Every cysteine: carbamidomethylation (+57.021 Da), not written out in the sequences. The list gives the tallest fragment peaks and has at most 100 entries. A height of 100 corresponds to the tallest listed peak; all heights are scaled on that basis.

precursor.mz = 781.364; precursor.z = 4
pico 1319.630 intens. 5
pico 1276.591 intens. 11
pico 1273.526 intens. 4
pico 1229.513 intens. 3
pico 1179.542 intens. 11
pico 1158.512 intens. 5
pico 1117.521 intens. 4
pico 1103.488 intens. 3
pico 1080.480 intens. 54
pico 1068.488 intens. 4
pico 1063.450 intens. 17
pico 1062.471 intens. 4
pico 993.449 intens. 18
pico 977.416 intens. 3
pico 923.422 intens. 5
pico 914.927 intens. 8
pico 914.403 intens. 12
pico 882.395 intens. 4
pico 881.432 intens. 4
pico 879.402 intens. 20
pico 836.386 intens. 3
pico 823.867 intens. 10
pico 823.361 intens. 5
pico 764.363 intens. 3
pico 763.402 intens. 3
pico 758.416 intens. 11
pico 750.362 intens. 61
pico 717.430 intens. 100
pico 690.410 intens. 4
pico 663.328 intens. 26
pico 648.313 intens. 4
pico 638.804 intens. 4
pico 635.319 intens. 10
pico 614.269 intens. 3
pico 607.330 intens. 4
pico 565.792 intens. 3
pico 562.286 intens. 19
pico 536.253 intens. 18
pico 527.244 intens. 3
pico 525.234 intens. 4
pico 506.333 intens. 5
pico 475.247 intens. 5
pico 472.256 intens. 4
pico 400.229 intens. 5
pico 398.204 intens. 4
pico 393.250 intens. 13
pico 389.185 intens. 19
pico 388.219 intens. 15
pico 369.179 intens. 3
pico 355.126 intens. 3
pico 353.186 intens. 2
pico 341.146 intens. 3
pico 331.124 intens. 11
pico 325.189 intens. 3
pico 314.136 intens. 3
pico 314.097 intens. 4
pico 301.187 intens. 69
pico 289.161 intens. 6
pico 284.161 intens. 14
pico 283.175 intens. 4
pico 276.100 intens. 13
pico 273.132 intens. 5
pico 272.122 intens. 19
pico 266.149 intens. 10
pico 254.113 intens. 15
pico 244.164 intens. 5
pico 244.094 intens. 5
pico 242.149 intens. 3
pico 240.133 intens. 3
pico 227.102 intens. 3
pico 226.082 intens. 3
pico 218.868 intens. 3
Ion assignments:
301.19 y3 +PGK
388.22 y4 +S
475.25 y5 +S
562.29 y6 +S
663.33 y7 +T
750.36 y8 +S
879.40 y9 +E
993.45 y10 +N
1080.48 y11 +S
1179.54 y12 +V
1276.59 y13 +P
638.80 y13++
272.12 b3 +SPS
369.18 b4 +P
881.43 b10
823.36 b17++
923.42 b19++ +IS
283.18 y3-H2O
284.16 y3-NH3
273.13 y6-NH3++
1062.47 y11-H2O
1063.45 y11-NH3
254.11 b3-H2O
525.23 b6-H2O
764.36 b9-H2O
914.40 b19-H2O++
226.08 NE-H2O internal
240.13 PAA internal
242.15 AAV internal
244.09 NE internal
331.12 SNE internal
398.20 PVSN internal
527.24 PVSNE internal
823.87 b17++ isotope
Likeliest peptide: SPSPSSPAAVNHHSSSDISPVSNESTSSSPGK selected as M+1, probability 90%
Theoretical neutral mass: 3120.4232 Da; Intensity explained: 60%; Bonds covered: 15 of 31; Protein: Peroxisomal membrane protein PEX14 (PEX14, O75381); Neutral mass: 3121.427 Da (M+1 peak)

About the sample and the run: Sample species: Homo sapiens. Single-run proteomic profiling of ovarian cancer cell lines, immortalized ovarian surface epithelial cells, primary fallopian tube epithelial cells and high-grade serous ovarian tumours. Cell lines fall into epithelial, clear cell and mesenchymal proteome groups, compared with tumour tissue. Sample conditions: material: cell line; strain: JHOS4. Digestion was done with trypsin. Fragmented using HCD.